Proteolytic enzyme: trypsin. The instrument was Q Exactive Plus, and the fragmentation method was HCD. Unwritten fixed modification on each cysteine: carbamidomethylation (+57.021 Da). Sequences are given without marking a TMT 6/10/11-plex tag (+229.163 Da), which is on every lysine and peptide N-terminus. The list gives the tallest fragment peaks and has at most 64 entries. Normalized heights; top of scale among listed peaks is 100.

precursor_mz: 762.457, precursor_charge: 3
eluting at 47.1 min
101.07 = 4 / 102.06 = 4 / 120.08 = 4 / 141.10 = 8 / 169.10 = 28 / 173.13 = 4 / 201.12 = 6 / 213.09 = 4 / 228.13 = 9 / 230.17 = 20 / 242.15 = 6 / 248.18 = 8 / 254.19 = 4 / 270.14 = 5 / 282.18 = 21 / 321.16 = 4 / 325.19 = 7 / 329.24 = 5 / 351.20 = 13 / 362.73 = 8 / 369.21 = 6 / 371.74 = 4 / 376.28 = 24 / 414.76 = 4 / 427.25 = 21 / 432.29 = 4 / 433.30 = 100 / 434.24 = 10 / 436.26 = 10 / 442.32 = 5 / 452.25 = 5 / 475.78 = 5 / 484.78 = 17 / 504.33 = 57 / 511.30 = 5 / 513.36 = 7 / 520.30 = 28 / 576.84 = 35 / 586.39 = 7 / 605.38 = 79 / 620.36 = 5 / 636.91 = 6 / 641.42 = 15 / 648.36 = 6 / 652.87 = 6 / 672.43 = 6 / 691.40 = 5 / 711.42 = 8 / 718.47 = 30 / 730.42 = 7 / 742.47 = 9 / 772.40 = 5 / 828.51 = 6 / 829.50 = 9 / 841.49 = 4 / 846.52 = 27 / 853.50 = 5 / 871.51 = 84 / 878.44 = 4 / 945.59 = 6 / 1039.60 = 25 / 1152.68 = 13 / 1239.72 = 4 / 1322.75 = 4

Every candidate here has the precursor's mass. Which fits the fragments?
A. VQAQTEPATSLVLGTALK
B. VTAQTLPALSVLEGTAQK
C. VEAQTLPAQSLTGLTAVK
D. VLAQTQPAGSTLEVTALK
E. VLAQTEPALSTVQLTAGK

E = VLAQTEPALSTVQLTAGK.

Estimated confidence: 99%
Matched peaks: 101.07 -> Imm-Q; 102.06 -> Imm-E; 141.10 -> internal PA-CO; 169.10 -> internal PA; 173.13 -> internal LS-CO; 201.12 -> internal LS; 228.13 -> internal VQ; 230.17 -> intact tag; 242.15 -> internal QL; 282.18 -> internal PAL; 329.24 -> b1; 369.21 -> internal PALS; 376.28 -> y1; 414.76 -> y6-H2O++; 433.30 -> y2; 442.32 -> b2; 504.33 -> y3; 513.36 -> b3; 605.38 -> y4; 641.42 -> b4; 718.47 -> y5; 742.47 -> b5; 828.51 -> y6-H2O; 829.50 -> y6-NH3; 846.52 -> y6; 853.50 -> b6-H2O; 871.51 -> b6; 945.59 -> y7; 1039.60 -> b8; 1152.68 -> b9; 1239.72 -> b10; 1322.75 -> b11-H2O